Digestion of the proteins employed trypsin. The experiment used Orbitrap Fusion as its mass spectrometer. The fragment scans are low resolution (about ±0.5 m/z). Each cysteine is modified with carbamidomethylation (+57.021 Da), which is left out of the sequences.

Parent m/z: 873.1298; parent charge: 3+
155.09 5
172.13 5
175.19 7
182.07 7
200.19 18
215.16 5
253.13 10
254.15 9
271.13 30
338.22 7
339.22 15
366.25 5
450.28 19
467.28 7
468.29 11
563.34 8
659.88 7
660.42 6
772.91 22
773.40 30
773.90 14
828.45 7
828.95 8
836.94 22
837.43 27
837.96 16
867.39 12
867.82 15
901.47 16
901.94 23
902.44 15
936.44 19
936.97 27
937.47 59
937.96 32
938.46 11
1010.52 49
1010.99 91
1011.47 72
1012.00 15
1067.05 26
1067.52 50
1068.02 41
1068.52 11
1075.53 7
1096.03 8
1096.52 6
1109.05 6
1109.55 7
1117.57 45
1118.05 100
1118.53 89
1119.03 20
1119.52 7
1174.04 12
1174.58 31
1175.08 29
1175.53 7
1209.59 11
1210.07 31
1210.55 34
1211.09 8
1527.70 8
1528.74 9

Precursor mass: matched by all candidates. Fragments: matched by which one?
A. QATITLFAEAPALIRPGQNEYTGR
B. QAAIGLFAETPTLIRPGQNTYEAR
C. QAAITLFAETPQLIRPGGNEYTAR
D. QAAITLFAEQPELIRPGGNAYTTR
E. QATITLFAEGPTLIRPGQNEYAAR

QAAITLFAEQPELIRPGGNAYTTR, labeled D. Series b and y, matched ions: 4 for A, 9 for B, 12 for C, 15 for D and 3 for E.

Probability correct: 99%
Peak labels: a2 = 172.13 | y1 = 175.19 | b2-H2O = 182.07 | b2 = 200.19 | b3-H2O = 253.13 | b3 = 271.13 | b4-H2O = 366.25 | b5-H2O = 467.28 | b5-NH3 = 468.29 | y12++ = 659.88 | y14++ = 773.40 | y15++ = 837.43 | parent-H2O+++ = 867.39 | y16++ = 901.94 | y9 = 936.44 | y17++ = 937.47 | b18-H2O++ = 937.96 | y18++ = 1010.99 | y19++ = 1067.52 | y10-NH3 = 1075.53 | y20++ = 1118.05 | y21++ = 1174.58 | y22++ = 1210.07 | y14-NH3 = 1527.70 | y14-NH3 isotope = 1528.74